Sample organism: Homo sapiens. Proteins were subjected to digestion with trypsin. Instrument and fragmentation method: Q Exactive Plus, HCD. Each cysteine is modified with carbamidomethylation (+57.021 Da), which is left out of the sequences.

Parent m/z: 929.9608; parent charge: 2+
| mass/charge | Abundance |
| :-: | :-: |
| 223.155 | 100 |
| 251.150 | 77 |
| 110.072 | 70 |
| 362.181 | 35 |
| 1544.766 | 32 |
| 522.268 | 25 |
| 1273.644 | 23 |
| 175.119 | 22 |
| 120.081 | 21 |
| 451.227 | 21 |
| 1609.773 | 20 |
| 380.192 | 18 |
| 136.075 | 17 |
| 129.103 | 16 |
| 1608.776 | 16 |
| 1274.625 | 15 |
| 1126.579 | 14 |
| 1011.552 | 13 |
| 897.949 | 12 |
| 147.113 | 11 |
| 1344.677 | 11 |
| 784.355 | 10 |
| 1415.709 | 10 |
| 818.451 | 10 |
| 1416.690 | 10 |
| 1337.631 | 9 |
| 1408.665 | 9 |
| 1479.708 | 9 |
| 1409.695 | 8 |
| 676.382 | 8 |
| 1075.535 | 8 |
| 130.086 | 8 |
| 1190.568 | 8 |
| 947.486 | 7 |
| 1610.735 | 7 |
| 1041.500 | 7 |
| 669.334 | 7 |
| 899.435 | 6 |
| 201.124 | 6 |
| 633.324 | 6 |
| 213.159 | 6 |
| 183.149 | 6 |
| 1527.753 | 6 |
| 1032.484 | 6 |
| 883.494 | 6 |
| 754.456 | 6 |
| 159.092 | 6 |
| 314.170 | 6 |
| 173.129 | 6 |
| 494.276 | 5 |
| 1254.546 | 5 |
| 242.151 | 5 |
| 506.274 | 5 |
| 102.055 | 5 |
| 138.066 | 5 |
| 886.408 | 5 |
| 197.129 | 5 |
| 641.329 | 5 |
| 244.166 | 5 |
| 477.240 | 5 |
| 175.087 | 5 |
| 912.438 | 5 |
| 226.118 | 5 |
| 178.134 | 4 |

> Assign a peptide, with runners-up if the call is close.
HIEAAFDQEAAAVLM[Oxidation]AR
Probability correct: 0.99

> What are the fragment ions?
E immonium (102.055), H immonium (110.072), F immonium (120.081), y1 (175.119), int VL (213.159), a2 (223.155), int AAV (242.151), b2 (251.150), int IEA (314.170), b3-H2O (362.181), b3 (380.192), b4 (451.227), y4 (506.274), b5 (522.268), b6 (669.334), y6 (676.382), y8-CH4SO (754.456), b7 (784.355), y8 (818.451), y9-CH4SO (883.494), b8 (912.438), y9 (947.486), y10-CH4SO (1011.552), y10 (1075.535), y11-CH4SO (1126.579), y11 (1190.568), y12-CH4SO (1273.644), y12 (1337.631), y13-CH4SO (1344.677), y13 (1408.665), y14 (1479.708), y15-CH4SO (1544.766), y15 (1608.776), y15 13C (1609.773)